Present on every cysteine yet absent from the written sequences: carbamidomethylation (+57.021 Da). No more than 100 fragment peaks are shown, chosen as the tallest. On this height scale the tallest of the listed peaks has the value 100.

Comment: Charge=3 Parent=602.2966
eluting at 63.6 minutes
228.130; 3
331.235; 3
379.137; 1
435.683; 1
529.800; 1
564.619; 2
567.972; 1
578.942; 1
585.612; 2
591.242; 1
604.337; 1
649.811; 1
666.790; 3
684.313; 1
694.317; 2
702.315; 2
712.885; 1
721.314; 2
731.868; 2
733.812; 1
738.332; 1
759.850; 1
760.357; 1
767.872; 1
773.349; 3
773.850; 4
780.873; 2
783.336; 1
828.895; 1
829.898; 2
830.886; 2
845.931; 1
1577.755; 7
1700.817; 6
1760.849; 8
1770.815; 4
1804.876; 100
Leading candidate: NLDTLLHPQFDAAALK with a calcium ion in place of two protons (+37.947 Da) (unlocalised)
How sure: 0.90
Ions assigned: 331.235 [y3] | 773.349 [y7] | 731.868 [y13++] | 1577.755 [y14] | 845.931 [y15++] | 228.130 [b2] | 666.790 [b11++] | 702.315 [b12++] | 829.898 [b15++] | 780.873 [y14-NH3++] | 1804.876 [precursor]

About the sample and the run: Peptides were generated by digestion with trypsin.